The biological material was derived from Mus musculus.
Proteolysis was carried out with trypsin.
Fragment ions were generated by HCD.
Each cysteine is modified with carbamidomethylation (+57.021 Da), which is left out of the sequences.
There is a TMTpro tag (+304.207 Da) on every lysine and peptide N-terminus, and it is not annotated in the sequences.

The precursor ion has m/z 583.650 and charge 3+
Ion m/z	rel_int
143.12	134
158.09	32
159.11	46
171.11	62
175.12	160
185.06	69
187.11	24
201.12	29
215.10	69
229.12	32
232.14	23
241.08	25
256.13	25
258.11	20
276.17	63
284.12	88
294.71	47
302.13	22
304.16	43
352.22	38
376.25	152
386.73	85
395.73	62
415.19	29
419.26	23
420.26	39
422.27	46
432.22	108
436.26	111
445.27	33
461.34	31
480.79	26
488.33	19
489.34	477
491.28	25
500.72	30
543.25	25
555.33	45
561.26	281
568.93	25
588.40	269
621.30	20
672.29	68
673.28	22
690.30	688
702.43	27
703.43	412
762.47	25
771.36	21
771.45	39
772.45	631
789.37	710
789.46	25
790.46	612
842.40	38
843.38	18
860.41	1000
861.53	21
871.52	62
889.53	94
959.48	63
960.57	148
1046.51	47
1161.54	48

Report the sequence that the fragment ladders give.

With m/z 583.650 and charge 3+, the precursor has a neutral mass of 1747.928 Da.

The y-ion series, read from the C-terminus, with a start of 19.018 (water plus a proton):
y1 175.12: +156.10 = R
y2 304.16: +129.04 = E
y3 432.22: +128.06 = Q
y4 561.26: +129.04 = E
y5 690.30: +129.04 = E
y6 789.37: +99.07 = V
y7 860.41: +71.04 = A
y8 959.48: +99.07 = V
y9 1046.51: +87.03 = S
y10 1161.54: +115.03 = D
From the last y ion to the intact peptide (MH+): 587.40 = a stretch that the mass alone does not identify

Reading from the N-terminal end, the b series starts at a proton (1.007):
b1 376.25: +375.24 = A with the terminal +304.21
b2 489.34: +113.09 = L/I
b3 588.40: +99.06 = V
b4 703.43: +115.03 = D
b5 790.46: +87.03 = S
b6 889.53: +99.07 = V
b7 960.57: +71.04 = A

Record: peptide AIVDSVAVEEQER, matched; mass 1747.928 Da, calculated. These steps cannot tell L from I.

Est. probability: 0.99
Marked peaks: internal VA-CO at 143.12 | y1-NH3 at 158.09 | internal SV-CO at 159.11 | internal VA at 171.11 | y1 at 175.12 | internal SV at 187.11 | internal VE-CO at 201.12 | internal VD at 215.10 | internal VE at 229.12 | internal EQ at 258.11 | internal VDS-H2O at 284.12 | internal VDS at 302.13 | y2 at 304.16 | b1 at 376.25 | y3-NH3 at 415.19 | y3 at 432.22 | a2 at 461.34 | b2 at 489.34 | y4-H2O at 543.25 | y4 at 561.26 | b3 at 588.40 | y5-H2O at 672.29 | y5-NH3 at 673.28 | y5 at 690.30 | b4 at 703.43 | a5 at 762.47 | y6-H2O at 771.36 | b5-H2O at 772.45 | y6 at 789.37 | b5 at 790.46 | y7-H2O at 842.40 | y7-NH3 at 843.38 | y7 at 860.41 | a6 at 861.53 | b6-H2O at 871.52 | b6 at 889.53 | y8 at 959.48 | b7 at 960.57 | y9 at 1046.51 | y10 at 1161.54